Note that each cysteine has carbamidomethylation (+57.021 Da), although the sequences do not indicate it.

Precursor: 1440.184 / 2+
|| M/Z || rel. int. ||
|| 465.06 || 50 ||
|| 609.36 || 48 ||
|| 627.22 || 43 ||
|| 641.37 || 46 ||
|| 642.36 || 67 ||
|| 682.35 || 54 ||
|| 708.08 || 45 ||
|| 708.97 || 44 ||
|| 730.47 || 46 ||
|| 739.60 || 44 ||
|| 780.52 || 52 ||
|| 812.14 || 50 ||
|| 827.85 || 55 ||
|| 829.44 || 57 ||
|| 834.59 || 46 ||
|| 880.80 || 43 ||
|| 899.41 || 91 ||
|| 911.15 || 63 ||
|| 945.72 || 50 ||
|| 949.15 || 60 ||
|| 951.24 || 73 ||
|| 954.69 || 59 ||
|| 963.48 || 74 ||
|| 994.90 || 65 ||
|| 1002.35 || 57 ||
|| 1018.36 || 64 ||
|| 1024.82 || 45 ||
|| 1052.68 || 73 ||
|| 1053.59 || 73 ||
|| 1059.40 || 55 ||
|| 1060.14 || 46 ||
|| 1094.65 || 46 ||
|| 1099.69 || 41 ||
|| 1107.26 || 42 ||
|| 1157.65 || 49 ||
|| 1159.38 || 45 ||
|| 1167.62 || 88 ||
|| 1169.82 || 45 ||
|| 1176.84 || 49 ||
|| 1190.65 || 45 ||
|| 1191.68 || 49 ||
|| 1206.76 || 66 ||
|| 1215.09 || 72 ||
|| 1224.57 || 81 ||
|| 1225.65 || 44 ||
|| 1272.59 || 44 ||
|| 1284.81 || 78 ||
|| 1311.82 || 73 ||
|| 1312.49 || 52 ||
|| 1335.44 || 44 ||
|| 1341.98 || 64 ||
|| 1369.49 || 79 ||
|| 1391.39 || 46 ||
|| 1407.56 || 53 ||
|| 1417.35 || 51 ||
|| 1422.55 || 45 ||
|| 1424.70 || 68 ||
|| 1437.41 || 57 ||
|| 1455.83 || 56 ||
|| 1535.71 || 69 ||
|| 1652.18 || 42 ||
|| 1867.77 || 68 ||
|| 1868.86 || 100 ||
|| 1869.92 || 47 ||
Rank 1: EDPNTSLAALSENILSGDAGSGAFTDAAGK
Conf.: very likely, 90%
Other possibilities: none in contention
Mods: none; Elemental formula: C120H191N33O49; Monoisotopic mass: 2878.3468 Da; Intensity explained: 21%; Bond coverage: 9 of 29; Order not fixed by the main ion series: E1-A9, E12-I14, A19-G22, A23-K30
Fragment annotation:
b6-NH3	627.22
y8	780.52
b9	899.41
y12	1052.68
b11	1099.69
y13	1167.62
y14	1224.57
y14 iso1	1225.65
y15	1311.82
y16	1424.70
b14	1455.83
y20	1867.77

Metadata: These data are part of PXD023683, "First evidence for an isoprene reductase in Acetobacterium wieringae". Experimental condition: organism: enrichment culture (Acetobacterium wieringae and Comamonas sp.); material: cells; medium: H2/bicarbonate minimal medium; treatment: isoprene; time: 10 days. Protein cleavage by trypsin. Spectra from Orbitrap Fusion Lumos, fragmentation method HCD. Expect fragment mass errors of up to 0.5 m/z.